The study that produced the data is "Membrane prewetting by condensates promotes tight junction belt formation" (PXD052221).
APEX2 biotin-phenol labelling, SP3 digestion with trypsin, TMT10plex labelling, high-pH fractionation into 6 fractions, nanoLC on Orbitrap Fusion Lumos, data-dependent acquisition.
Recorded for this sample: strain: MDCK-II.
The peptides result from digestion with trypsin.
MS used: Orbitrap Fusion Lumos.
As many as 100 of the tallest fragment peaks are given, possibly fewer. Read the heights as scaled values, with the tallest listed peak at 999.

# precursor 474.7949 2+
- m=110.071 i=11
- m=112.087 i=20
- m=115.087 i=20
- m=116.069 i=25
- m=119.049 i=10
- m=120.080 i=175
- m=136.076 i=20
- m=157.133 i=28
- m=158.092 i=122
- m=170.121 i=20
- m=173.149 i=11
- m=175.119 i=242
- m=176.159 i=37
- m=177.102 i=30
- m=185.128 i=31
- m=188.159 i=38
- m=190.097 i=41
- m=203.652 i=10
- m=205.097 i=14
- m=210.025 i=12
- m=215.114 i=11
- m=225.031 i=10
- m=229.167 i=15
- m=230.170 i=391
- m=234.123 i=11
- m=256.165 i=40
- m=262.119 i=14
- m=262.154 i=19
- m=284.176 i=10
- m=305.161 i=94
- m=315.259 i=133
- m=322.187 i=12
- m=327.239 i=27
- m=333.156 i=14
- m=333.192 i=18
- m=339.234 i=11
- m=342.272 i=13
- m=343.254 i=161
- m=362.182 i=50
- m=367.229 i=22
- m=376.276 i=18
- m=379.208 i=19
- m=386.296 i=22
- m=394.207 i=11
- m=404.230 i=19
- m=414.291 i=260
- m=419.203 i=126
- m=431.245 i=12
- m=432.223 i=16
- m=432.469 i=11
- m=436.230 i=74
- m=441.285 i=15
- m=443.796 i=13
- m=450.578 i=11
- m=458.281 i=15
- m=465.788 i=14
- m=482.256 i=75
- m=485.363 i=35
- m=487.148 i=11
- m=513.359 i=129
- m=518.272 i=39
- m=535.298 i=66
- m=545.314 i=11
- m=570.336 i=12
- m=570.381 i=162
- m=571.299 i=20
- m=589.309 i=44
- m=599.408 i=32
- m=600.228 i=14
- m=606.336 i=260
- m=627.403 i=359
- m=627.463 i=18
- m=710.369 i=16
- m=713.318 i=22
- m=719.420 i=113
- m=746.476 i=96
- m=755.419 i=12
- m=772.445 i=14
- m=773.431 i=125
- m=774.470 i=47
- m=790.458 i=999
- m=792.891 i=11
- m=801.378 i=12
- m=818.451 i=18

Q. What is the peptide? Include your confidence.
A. (tmt)-IAVGGFR [confident]

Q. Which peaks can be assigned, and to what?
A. {"whole tag": 230.170, "b5+": 627.403, "b2+": 414.291, "y6+": 606.336, "y1+": 175.119, "imm(F)": 120.080, "b4+": 570.381, "b1+": 343.254, "a1+": 315.259, "b3+": 513.359, "y4-NH3+": 419.203, "y1-NH3+": 158.092, "a6+": 746.476, "y2-NH3+": 305.161, "y4+": 436.230, "y5+": 535.298, "y3-NH3+": 362.182, "b6+": 774.470, "y6-NH3+": 589.309, "y5-NH3+": 518.272, "a3+": 485.363, "a5+": 599.408, "internal-GF-CO": 177.102, "a2+": 386.296, "imm(R-NH3)": 112.087, "y3+": 379.208, "parent-H2O++": 465.788, "internal-GF": 205.097, "internal-GGF": 262.119, "y2+": 322.187}

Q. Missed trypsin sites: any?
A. No site was missed.

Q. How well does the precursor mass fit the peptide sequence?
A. Using the theoretical m/z of 474.7950, one obtains an error of -0.3 ppm.